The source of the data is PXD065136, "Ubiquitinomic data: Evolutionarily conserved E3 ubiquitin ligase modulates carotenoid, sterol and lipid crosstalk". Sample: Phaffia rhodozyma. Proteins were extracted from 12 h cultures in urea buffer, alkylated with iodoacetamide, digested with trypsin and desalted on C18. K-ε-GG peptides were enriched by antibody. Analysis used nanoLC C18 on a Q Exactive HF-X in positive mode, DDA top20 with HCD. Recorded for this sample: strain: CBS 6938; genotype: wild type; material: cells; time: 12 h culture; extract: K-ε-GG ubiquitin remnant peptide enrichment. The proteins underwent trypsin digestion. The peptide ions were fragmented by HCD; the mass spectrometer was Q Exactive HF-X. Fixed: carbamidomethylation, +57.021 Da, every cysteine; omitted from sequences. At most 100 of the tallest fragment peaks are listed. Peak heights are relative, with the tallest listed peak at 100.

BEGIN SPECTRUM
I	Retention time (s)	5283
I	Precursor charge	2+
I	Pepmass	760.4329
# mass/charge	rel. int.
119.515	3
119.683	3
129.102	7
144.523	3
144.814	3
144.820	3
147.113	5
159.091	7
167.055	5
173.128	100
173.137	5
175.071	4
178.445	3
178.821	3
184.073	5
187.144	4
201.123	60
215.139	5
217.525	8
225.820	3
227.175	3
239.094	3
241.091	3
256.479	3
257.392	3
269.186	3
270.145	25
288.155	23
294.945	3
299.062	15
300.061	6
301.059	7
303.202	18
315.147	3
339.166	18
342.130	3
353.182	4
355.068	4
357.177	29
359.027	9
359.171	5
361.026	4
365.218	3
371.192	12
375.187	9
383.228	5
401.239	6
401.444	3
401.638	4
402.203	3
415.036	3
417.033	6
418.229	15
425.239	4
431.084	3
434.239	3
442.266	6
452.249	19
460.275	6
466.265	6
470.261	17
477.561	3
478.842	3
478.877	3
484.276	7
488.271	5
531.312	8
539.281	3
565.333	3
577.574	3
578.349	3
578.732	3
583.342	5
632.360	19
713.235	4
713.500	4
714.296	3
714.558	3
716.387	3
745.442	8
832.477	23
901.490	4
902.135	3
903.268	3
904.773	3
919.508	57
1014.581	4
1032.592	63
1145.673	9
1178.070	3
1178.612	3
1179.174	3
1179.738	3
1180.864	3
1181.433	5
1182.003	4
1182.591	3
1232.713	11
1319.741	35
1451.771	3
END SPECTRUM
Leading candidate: TVSSILSSLTIDGVK
Match confidence: 99%
Not ruled out: none in contention
Chemical formula: C66H118N16O24; Explained intensity: 65%; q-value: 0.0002; Protein's organism: Phaffia rhodozyma; Order not fixed by the main ion series: T1-V2, G13-V14
Ion assignments: {"y1-H2O+": 129.102, "y1+": 147.113, "a2+": 173.128, "int(SS)": 175.071, "int(LT-CO)": 187.144, "b2+": 201.123, "int(LT)": 215.139, "int(IL)": 227.175, "b3-H2O+": 270.145, "b3+": 288.155, "y3+": 303.202, "b4-H2O+": 357.177, "b4+": 375.187, "int(SSIL)": 401.239, "y4+": 418.229, "a5+": 460.275, "b5-H2O+": 470.261, "b5+": 488.271, "y5+": 531.312, "b6-H2O+": 583.342, "y6+": 632.360, "y7+": 745.442, "y8+": 832.477, "y9-H2O+": 901.490, "y9+": 919.508, "y10-H2O+": 1014.581, "y10+": 1032.592, "y11+": 1145.673, "y12+": 1232.713, "y13+": 1319.741}